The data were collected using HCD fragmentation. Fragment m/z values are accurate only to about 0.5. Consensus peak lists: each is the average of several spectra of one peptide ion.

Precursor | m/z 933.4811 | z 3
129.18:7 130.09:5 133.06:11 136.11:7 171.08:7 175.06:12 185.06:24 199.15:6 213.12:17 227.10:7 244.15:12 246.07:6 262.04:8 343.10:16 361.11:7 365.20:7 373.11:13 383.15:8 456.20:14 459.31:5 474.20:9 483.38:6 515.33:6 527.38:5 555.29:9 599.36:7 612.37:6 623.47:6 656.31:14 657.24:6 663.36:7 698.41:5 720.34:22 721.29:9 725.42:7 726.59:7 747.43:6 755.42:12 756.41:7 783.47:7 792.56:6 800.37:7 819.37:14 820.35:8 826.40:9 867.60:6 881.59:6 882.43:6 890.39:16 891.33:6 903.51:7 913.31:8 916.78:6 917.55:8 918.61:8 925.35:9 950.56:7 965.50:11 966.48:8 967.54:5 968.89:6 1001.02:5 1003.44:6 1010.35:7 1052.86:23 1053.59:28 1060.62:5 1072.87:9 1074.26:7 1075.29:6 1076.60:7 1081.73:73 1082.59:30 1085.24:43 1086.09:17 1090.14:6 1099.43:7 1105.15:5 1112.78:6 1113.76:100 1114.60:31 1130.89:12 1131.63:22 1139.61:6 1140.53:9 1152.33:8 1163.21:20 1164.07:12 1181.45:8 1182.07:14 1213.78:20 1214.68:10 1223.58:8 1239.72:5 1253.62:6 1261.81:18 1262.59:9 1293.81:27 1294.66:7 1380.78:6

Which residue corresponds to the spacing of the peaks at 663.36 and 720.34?
Observed difference: 56.98. Matching residue: glycine (G). Residue mass: 57.02.

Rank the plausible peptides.
LVC[Carbamidomethyl]TVGPATSRPDQLEALAVGGM[Oxidation]NVAR (99%)

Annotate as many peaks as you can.
175.06 [y_1], 185.06 [a_2], 213.12 [b_2], 246.07 [y_2], 373.11 [b_3], 456.20 [b_4-H2O], 459.31 [y_4], 474.20 [b_4], 555.29 [b_5-H2O], 612.37 [b_6-H2O], 663.36 [y_6], 720.34 [y_7], 721.29 [y_7 13C], 819.37 [y_8], 820.35 [y_8 13C], 890.39 [y_9], 891.33 [y_9 13C], 950.56 [y_18++], 1001.02 [y_19++], 1003.44 [y_10], 1085.24 [y_21++], 1113.76 [y_22++], 1163.21 [y_23++], 1213.78 [y_24++], 1239.72 [b_12], 1293.81 [y_25++]

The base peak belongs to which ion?
The ion at m/z 1113.76 is y_22++, corresponding to the last 22 residues (GPATSRPDQLEALAVGGMNVAR), charge 2+.

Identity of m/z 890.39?
m/z 890.39 is identified as y_9, representing the last 9 residues (AVGGMNVAR), charge 1+.

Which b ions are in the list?
b2, b3, b4 and b12.

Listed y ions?
y1, y2, y4, y6, y7, y8, y9, y10, y18, y19, y21, y22, y23, y24 and y25.